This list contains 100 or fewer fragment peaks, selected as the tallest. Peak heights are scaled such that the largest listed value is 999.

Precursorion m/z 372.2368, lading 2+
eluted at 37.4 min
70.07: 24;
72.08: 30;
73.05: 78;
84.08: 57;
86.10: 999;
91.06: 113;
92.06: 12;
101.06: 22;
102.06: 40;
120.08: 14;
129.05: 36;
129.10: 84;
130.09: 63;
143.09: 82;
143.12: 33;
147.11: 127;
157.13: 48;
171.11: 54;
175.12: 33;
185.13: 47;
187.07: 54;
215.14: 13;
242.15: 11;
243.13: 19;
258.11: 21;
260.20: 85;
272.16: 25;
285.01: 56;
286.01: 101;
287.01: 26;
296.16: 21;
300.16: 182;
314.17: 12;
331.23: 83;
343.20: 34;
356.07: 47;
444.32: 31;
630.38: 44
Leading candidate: LGEIAIK (99%)
PTMs: none
Monoisotopic mass: 742.4589 Da
Precursor mass error: +0.2 ppm
Share of listed intensity explained: 74%
Bond coverage: 6 of 6
Precursor neutral mass: 742.459 Da
Assignments:
84.08	imm(K-NH3)
86.10	imm(L/I)
102.06	imm(E)
129.10	y(1)-H2O
130.09	y(1)-NH3
143.12	a(2)
147.11	y(1)
157.13	IA-CO internal
171.11	b(2)
185.13	IA internal
187.07	GE internal
215.14	EI-CO internal
243.13	EI internal
260.20	y(2)
272.16	a(3)
296.16	EIA-H2O internal
300.16	b(3)
314.17	EIA internal
331.23	y(3)
444.32	y(4)
630.38	y(6)

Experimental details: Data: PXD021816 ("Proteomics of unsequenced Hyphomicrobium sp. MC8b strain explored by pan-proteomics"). Sampled organism(s): Hyphomicrobium sp. MC8b. Conditions of this sample: strain: MC8b; material: cells; medium: mineral minimal medium; time: exponential phase; genome: PRJEB40967. Protease: trypsin. Spectra were acquired on Q Exactive HF.